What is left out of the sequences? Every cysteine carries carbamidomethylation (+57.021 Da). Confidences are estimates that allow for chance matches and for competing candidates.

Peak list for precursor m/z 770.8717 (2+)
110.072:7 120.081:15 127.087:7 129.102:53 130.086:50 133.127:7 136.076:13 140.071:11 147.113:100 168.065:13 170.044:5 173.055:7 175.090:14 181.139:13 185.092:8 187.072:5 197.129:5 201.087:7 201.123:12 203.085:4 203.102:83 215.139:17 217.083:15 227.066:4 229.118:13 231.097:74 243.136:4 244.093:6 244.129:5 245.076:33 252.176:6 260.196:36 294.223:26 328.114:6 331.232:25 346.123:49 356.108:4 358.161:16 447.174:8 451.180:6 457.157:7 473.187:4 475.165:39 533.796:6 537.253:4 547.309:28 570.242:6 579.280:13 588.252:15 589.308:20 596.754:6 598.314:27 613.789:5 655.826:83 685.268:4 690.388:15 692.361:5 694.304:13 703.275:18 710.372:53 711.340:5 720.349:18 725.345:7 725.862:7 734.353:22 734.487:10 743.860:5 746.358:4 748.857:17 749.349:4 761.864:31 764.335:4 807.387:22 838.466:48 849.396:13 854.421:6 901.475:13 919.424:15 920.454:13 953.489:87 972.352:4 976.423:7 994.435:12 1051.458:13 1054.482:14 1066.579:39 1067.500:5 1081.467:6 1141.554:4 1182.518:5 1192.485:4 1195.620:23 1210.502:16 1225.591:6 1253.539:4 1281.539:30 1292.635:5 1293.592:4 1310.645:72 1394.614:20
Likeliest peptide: TEDELDKYSEALK (confidence 99%)
Matched intensity: 76% | Bonds covered: 12 of 12 | Neutral mass: 1539.729 Da
Assigned peaks:
- y_1-H2O, 129.102
- y_1-NH3, 130.086
- immonium Y, 136.076
- y_1, 147.113
- internal EA, 201.087
- internal LD-CO, 201.123
- a_2, 203.102
- internal EL-CO, 215.139
- internal SE, 217.083
- internal ED-H2O, 227.066
- internal LD, 229.118
- b_2, 231.097
- internal EL, 243.136
- internal DK, 244.129
- internal ED, 245.076
- y_2, 260.196
- b_3-H2O, 328.114
- y_3, 331.232
- b_3, 346.123
- internal DEL, 358.161
- a_4, 447.174
- internal YSEA, 451.180
- b_4-H2O, 457.157
- internal DELD, 473.187
- b_4, 475.165
- y_9^2, 533.796
- y_5, 547.309
- b_5-H2O, 570.242
- b_5, 588.252
- y_10-H2O^2, 589.308
- b_10-H2O^2, 596.754
- y_10^2, 598.314
- y_11^2, 655.826
- b_6-H2O, 685.268
- y_6-H2O, 692.361
- b_6, 703.275
- y_6, 710.372
- y_12-H2O^2, 711.340
- y_12^2, 720.349
- precursor-H2O^2, 761.864
- y_7, 838.466
- y_8, 953.489
- b_8-H2O, 976.423
- b_8, 994.435
- y_9, 1066.579
- b_9, 1081.467
- a_10, 1182.518
- b_10-H2O, 1192.485
- y_10, 1195.620
- b_10, 1210.502
- b_11, 1281.539
- y_11-H2O, 1292.635
- y_11, 1310.645
- b_12, 1394.614

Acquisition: This one is from Homo sapiens. Fragmentation was done with HCD.